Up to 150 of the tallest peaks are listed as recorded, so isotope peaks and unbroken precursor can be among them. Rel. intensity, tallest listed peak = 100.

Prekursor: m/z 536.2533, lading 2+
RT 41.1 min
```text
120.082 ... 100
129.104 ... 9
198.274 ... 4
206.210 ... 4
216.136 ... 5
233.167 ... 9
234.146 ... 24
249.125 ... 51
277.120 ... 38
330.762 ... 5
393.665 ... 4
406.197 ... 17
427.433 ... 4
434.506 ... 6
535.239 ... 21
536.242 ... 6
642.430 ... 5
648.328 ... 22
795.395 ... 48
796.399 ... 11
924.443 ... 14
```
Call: FEFLEGDSK
Probability: 0.99
Modified residues: none; Theoretical neutral mass: 1070.4920 Da; Precursor mass error: +0.0 ppm; Share of listed intensity explained: 83%; Backbone bonds with an ion: 5 of 8; Protein: Eukaryotic translation initiation factor 4 gamma 3 isoform X1 (LOC113495640, A0A7E5VPR5); Residues: 1639-1647; Neutral mass: 1070.492 Da
Fragment ions: immonium F 120.082 | y1-H2O 129.104 | y2-H2O 216.136 | y2 234.146 | a2 249.125 | b2 277.120 | y4 406.197 | y6 648.328 | y7 795.395 | y7 13C 796.399 | y8 924.443

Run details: Sample species: Trichoplusia ni. Recorded for this sample: strain: High Five cells; material: purified recombinant human UBR4/KCMF1/CALM1 complex with copurified insect proteins; extract: HisTrap affinity and size-exclusion purification. The digestion used trypsin. Instrument: Orbitrap Exploris 480 (fragmentation by HCD).